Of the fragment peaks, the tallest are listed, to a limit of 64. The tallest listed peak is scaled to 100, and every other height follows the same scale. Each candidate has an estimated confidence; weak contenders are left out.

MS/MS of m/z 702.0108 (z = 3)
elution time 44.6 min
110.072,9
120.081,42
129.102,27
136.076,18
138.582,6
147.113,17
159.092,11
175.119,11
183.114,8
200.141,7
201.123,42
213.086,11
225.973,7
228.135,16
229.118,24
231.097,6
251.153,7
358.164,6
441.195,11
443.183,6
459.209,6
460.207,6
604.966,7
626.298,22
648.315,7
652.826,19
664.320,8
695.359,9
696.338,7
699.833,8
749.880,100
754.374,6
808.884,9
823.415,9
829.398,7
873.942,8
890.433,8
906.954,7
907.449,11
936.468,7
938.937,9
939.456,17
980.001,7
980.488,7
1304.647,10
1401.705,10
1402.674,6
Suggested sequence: DLETFPPPQNDKDLFAEK
Assignment confidence: good
Formula: C95H142N22O32
Monoisotopic mass: 2103.0161 Da
Precursor error: -2.6 ppm
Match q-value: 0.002
Matched peaks:
| m/z | ion |
|---|---|
| 120.081 | F immonium |
| 129.102 | y1-H2O |
| 138.582 | y2 2+ |
| 147.113 | y1 |
| 201.123 | a2 |
| 213.086 | int ET-H2O |
| 229.118 | b2 |
| 231.097 | int ET |
| 358.164 | b3 |
| 441.195 | b4-H2O |
| 459.209 | b4 |
| 652.826 | y11 2+ |
| 696.338 | p-NH3 3+ |
| 749.880 | y13 2+ |
| 823.415 | y14 2+ |
| 873.942 | y15 2+ |
| 1304.647 | y11 |
| 1401.705 | y12 |

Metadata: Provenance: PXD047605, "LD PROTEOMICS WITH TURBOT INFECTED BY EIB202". organism=Scophthalmus maximus. Sample conditions: material: liver lipid droplets; time: 48 hours post-injection; treatment: PBS injection (control). Digest: trypsin. Data were collected with HCD fragmentation on Q Exactive HF.